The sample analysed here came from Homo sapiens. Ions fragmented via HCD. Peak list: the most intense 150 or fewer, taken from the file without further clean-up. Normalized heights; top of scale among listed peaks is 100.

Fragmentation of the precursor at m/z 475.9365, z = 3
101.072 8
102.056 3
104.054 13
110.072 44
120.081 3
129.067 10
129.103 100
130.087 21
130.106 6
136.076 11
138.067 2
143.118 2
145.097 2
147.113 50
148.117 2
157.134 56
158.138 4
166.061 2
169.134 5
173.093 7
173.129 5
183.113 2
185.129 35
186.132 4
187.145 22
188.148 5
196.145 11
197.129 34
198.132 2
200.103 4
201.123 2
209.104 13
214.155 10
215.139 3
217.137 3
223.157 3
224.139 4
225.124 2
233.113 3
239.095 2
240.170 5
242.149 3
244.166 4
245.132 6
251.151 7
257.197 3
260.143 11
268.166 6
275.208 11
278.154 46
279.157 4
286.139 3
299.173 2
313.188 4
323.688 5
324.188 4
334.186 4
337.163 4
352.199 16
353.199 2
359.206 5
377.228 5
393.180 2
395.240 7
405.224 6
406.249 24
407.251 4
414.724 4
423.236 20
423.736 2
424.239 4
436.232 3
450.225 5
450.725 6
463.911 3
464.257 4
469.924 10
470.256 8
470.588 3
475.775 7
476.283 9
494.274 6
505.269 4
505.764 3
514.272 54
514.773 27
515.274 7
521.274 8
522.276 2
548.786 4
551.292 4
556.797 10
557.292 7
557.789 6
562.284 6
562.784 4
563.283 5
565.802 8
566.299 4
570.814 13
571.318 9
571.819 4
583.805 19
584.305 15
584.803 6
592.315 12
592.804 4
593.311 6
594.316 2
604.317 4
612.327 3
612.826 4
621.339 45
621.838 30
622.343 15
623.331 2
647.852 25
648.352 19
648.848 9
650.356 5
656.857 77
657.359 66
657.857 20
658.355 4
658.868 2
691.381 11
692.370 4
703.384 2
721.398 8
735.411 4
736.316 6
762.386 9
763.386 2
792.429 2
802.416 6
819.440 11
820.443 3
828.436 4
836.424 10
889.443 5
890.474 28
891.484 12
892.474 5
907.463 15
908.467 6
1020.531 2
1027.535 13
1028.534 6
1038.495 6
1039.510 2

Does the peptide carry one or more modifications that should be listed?
Modifications to report: none.

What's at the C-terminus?
It is lysine (K).

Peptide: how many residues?
It contains 13 residues.

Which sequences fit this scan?
IATLHAQVADMKK
Confidence: firm
Close rivals: none

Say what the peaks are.
y1 = 147.113, y2 = 275.208, y3 = 406.249, y4 = 521.274, y5 = 592.315, y6 = 691.381, y7 = 819.440, y8 = 890.474, y9 = 1027.535, y9^2 = 514.272, y10^2 = 570.814, y11^2 = 621.339, y12^2 = 656.857, b2 = 185.129, b7 = 735.411, y1-18 = 129.103, y1-17 = 130.087, y2-18 = 257.197, y7-17 = 802.416, y9-18^2 = 505.269, y9-17^2 = 505.764, y11-18^2 = 612.327, y11-17^2 = 612.826, y12-18^2 = 647.852, b3-18 = 268.166, b7-18^2 = 359.206, a2 = 157.134, internal AT-28 = 145.097, internal AT = 173.093, internal TL-28 = 187.145, internal TL-18 = 197.129, internal AQ = 200.103, internal HA = 209.104, internal TL = 215.139, internal LH-28 = 223.157, internal LH = 251.151, internal MK = 260.143, internal VAD = 286.139, internal AQV = 299.173, internal TLH-18 = 334.186, internal HAQ = 337.163, internal TLH = 352.199, internal ATLH = 423.236, internal HAQV = 436.232, immonium Q = 101.072, immonium M = 104.054, immonium H = 110.072, y1-18 13C = 130.106, y1 13C = 148.117, a2 13C = 158.138, b2 13C = 186.132, internal TL-28 13C = 188.148, internal TL-18 13C = 198.132, internal TLH 13C = 353.199, y3 13C = 407.251, internal ATLH 13C = 424.239, y9^2 13C = 514.773, y9^2 13C2 = 515.274, y4 13C = 522.276, y10^2 13C = 571.318, y10^2 13C2 = 571.819, y11^2 13C = 621.838, y11^2 13C2 = 622.343, y12-18^2 13C = 648.352, y12-18^2 13C2 = 648.848, y12^2 13C = 657.359, y12^2 13C2 = 657.857, y12^2 13C3 = 658.355, y7 13C = 820.443, y8 13C = 891.484, y9 13C = 1028.534

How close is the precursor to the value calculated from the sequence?
Theory gives m/z 475.9343; the error is then +4.7 ppm.

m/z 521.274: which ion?
m/z 521.274 = y4; the last 4 residues (DMKK), charge 1+.

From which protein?
Myosin-9 (MYH9, P35579), residues 1359 to 1371.